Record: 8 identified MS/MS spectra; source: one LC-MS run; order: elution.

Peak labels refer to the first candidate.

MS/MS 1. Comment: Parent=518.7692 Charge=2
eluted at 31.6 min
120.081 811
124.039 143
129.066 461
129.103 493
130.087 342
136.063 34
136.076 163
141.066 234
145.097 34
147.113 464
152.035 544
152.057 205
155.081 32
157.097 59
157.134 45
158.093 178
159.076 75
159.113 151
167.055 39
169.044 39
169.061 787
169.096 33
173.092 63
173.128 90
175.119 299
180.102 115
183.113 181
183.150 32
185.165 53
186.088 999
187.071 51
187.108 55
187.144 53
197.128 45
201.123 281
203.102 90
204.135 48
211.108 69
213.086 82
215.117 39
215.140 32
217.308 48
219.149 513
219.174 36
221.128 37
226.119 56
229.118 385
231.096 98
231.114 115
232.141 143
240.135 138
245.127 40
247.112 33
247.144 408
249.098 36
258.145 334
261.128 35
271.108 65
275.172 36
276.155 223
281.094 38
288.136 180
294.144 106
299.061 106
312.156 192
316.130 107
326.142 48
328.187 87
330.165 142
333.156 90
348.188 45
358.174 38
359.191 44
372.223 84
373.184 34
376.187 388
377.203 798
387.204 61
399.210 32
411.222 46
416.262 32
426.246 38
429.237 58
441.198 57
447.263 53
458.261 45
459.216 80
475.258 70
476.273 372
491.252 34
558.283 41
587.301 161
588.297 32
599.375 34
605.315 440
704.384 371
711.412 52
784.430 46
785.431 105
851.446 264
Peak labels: 147.113 is y1 +K | 276.155 is y2 +E | 377.203 is y3 +T | 476.273 is y4 +V | 605.315 is y5 +E | 704.384 is y6 +V | 851.446 is y7 +F | 186.088 is b2 +GQ | 333.156 is b3 +F | 129.103 is y1-H2O | 130.087 is y1-NH3 | 258.145 is y2-H2O | 359.191 is y3-H2O | 458.261 is y4-H2O | 587.301 is y5-H2O | 169.061 is b2-NH3 | 316.130 is b3-NH3 | 158.093 is a2 | 173.128 is VT-CO internal | 183.113 is VT-H2O internal | 201.123 is VT internal | 203.102 is TE-CO internal | 211.108 is VE-H2O internal | 213.086 is TE-H2O internal | 219.149 is FV-CO internal | 229.118 is VE internal | 231.096 is TE internal | 247.144 is FV internal | 312.156 is EVT-H2O internal | 328.187 is VEV internal | 330.165 is EVT internal | 358.174 is FVE-H2O internal | 376.187 is FVE internal | 429.237 is VEVT internal | 475.258 is FVEV internal | 120.081 is immonium F
Leading candidate: GQFVEVTEK (99%)
Mods: none; Molecular formula: C46H73N11O16; Share of listed intensity explained: 66%; Peptide ends: one end was not made by the enzyme

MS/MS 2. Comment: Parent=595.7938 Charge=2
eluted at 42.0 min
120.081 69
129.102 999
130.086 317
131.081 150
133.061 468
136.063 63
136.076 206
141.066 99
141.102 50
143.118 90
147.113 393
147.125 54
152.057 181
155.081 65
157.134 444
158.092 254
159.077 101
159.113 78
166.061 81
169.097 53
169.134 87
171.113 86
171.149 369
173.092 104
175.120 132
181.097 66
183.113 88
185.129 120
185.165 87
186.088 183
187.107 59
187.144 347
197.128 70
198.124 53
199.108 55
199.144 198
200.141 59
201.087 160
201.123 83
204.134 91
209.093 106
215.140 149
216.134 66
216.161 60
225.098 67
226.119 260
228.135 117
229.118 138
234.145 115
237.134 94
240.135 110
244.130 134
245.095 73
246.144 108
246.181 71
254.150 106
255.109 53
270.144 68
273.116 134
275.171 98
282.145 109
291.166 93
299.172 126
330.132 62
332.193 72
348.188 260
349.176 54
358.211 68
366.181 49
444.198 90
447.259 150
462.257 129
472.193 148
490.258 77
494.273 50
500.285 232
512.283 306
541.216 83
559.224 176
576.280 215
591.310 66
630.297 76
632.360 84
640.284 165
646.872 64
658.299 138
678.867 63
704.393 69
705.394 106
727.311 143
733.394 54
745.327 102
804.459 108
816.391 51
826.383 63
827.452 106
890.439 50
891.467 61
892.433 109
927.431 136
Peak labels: 133.061 is y1 +N | 246.144 is y2 +I | 632.360 is y6 | 472.193 is b4 | 559.224 is b5 +S | 658.299 is b6 +V | 745.327 is b7 +S | 228.135 is y2-H2O | 229.118 is y2-NH3 | 541.216 is b5-H2O | 640.284 is b6-H2O | 727.311 is b7-H2O | 826.383 is b8-H2O | 927.431 is b9-H2O | 444.198 is a4 | 630.297 is a6 | 136.076 is immonium Y
Leading candidate: GNYHSVSVTIN (99%)
Mods: none; Molecular formula: C51H79N15O18; Share of listed intensity explained: 18%; Peptide ends: one end was not made by the enzyme

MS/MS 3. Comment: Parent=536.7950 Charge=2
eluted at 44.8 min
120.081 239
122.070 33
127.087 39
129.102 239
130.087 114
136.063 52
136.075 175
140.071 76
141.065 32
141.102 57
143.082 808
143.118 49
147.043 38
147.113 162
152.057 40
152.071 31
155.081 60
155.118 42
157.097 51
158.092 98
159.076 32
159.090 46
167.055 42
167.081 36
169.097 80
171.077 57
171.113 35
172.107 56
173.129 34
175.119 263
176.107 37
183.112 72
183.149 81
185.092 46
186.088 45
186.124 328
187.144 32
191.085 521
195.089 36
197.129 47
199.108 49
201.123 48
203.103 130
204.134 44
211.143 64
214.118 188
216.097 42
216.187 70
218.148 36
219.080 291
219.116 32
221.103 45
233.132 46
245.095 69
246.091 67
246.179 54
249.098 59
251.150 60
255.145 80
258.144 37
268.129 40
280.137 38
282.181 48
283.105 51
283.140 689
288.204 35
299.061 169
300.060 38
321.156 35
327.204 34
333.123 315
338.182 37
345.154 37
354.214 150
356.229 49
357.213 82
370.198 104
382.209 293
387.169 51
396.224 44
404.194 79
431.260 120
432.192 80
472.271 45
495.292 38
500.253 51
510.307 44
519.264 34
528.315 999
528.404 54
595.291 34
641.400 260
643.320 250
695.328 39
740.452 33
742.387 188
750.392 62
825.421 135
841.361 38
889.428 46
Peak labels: 147.113 is y1 +K | 246.179 is y2 +V | 431.260 is y4 +GQ | 528.315 is y5 +P | 641.400 is y6 +I | 219.080 is b2 +SM | 333.123 is b3 +N | 432.192 is b4 +V | 129.102 is y1-H2O | 130.087 is y1-NH3 | 356.229 is y3-H2O | 357.213 is y3-NH3 | 191.085 is a2 | 404.194 is a4 | 283.140 is PGQ internal | 327.204 is NVI internal | 382.209 is PGQV internal | 396.224 is IPGQ internal
Leading candidate: SMNVIPGQVK (99%)
Mods: none; Molecular formula: C46H81N13O14S; Share of listed intensity explained: 41%; Peptide ends: one end was not made by the enzyme

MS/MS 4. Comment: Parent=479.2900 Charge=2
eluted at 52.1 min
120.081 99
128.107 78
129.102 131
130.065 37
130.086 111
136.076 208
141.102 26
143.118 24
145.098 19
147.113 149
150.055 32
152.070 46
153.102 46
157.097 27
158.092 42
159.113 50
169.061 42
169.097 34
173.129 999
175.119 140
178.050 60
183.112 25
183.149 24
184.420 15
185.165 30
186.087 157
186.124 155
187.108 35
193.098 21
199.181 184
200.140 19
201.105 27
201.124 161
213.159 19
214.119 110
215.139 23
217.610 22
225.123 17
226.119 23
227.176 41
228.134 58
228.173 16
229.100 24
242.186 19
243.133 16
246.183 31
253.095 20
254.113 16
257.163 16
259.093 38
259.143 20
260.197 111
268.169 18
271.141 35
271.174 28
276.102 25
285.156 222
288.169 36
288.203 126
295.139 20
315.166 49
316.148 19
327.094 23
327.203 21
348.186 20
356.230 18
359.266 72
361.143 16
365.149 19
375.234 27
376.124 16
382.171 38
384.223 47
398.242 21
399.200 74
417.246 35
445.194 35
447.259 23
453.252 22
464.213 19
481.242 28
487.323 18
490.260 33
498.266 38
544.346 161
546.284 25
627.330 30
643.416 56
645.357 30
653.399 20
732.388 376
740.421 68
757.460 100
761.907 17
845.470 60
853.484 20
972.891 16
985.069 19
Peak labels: 147.113 is y1 +K | 260.197 is y2 +L | 359.266 is y3 +V | 487.323 is y4 +Q | 544.346 is y5 +G | 643.416 is y6 +V | 757.460 is y7 +N | 201.124 is b2 +SL | 315.166 is b3 +N | 129.102 is y1-H2O | 130.086 is y1-NH3 | 242.186 is y2-H2O | 183.112 is b2-H2O | 173.129 is a2 | 271.141 is NVG internal | 285.156 is VGQ internal | 327.203 is LNV internal | 384.223 is LNVG internal | 398.242 is GQVL internal | 399.200 is NVGQ internal
Leading candidate: SLNVGQVLK (99%)
Mods: none; Molecular formula: C42H76N12O13; Share of listed intensity explained: 42%; Peptide ends: one end was not made by the enzyme

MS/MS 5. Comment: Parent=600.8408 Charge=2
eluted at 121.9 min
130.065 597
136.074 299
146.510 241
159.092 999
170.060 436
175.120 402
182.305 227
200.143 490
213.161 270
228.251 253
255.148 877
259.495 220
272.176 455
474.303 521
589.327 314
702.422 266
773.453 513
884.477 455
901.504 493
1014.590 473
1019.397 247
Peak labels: 175.120 is y1 +R | 474.303 is y4 +SVI | 589.327 is y5 +D | 702.422 is y6 +I | 773.453 is y7 +A | 901.504 is y8 +Q | 1014.590 is y9 +L | 884.477 is y8-NH3 | 272.176 is a2 | 213.161 is VI internal | 159.092 is immonium W
Leading candidate: WLQAIDSVIR (99%)
Mods: none; Molecular formula: C55H89N15O15; Share of listed intensity explained: 57%; Peptide ends: one end was not made by the enzyme

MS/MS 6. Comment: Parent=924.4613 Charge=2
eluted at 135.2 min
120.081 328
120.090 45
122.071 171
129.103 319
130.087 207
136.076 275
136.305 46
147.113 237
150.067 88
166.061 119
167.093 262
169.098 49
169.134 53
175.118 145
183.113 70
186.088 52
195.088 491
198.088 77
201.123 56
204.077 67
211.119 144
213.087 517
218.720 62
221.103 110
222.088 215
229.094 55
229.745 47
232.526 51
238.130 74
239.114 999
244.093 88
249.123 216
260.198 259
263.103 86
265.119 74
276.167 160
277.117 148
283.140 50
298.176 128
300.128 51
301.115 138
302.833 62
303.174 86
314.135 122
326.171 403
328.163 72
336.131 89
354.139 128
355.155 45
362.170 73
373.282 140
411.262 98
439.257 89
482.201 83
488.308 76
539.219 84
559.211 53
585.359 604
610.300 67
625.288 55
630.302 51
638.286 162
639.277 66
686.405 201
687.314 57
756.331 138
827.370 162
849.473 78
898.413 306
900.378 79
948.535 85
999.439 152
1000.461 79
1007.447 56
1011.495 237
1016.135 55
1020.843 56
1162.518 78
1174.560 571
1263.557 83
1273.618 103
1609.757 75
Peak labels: 147.113 is y1 +K | 260.198 is y2 +L | 373.282 is y3 +I | 488.308 is y4 +D | 585.359 is y5 +P | 686.405 is y6 +T | 849.473 is y7 +Y | 948.535 is y8 +V | 239.114 is b2 +TH | 354.139 is b3 +N(deam) | 482.201 is b4 +Q | 539.219 is b5 +G | 638.286 is b6 +V | 900.378 is b8 +FD | 999.439 is b9 +V | 1162.518 is b10 +Y | 1263.557 is b11 +T | 129.103 is y1-H2O | 130.087 is y1-NH3 | 221.103 is b2-H2O | 336.131 is b3-H2O | 211.119 is a2 | 301.115 is N(deam)QG internal | 314.135 is TPD internal | 326.171 is PDI internal | 362.170 is VFD internal | 439.257 is PDIL internal | 120.081 is immonium F | 136.076 is immonium Y
Leading candidate: THN(deam)QGVFDVYTPDILK (99%)
Mods: deamidation on N3; Molecular formula: C84H126N20O27; Share of listed intensity explained: 48%

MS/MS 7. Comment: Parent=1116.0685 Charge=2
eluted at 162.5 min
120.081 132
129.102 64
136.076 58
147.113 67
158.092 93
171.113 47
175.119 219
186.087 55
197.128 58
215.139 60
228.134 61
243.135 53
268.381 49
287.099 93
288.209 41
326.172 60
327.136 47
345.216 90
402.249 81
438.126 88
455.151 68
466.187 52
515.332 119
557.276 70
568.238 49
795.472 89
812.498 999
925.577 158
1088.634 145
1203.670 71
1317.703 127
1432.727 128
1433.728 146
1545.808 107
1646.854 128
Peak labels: 175.119 is y1 +R | 402.249 is y3 +NI | 515.332 is y4 +L | 812.498 is y7 +PSL | 925.577 is y8 +I | 1088.634 is y9 +Y | 1203.670 is y10 +D | 1317.703 is y11 +N | 1432.727 is y12 +D | 1545.808 is y13 +L | 1646.854 is y14 +T | 186.087 is b2 +NA | 795.472 is y7-NH3 | 455.151 is b5-NH3 | 568.238 is b6-NH3 | 158.092 is a2 | 197.128 is LT-H2O internal | 215.139 is LT internal | 228.134 is NL internal | 287.099 is N(deam)GN internal | 136.076 is immonium Y | 1433.728 is y12 iso1
Leading candidate: NAN(deam)GNLTLDNDYIPSLLNIR (85%)
Mods: deamidation on N3; Molecular formula: C96H155N27O34; Share of listed intensity explained: 78%

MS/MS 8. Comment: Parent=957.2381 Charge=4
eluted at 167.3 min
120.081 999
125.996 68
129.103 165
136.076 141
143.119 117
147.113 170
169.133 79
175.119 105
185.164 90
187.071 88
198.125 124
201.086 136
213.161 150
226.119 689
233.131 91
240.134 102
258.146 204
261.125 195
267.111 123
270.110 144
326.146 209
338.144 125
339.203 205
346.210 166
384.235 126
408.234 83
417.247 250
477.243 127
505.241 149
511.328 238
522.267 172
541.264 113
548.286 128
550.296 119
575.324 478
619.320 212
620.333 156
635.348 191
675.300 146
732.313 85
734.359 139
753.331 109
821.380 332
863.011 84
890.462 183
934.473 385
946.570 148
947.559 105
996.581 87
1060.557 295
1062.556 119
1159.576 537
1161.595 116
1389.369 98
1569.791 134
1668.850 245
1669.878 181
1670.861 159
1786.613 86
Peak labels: 147.113 is y1 +K | 346.210 is y3 +AQ | 417.247 is y4 +A | 548.286 is y5 +M | 619.320 is y6 +A | 734.359 is y7 +D | 821.380 is y8 +S | 934.473 is y9 +L | 1159.576 is y11 +PQ | 384.235 is b3 +VQR | 1569.791 is b14 | 1668.850 is b15 +V | 129.103 is y1-H2O | 258.146 is y2-NH3 | 338.144 is HEA internal | 339.203 is LPQ internal | 541.264 is PQLSD internal | 120.081 is immonium F
Leading candidate: VQRPSAC(cam)NSLETLLVHEAIAESFLPQLSDAMAAQK with an M+1 precursor (85%)
Mods: carbamidomethylation on C7; Molecular formula: C165H270N46O54S2; Share of listed intensity explained: 42%

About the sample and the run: Species listed for the study: Candida albicans and Proteus mirabilis HI4320. Sample details: strain: HI4320; medium: KBM cell culture medium; treatment: none (unconditioned medium); time: 5 h. The protein sample was treated with trypsin for digestion. Acquired on Q Exactive HF.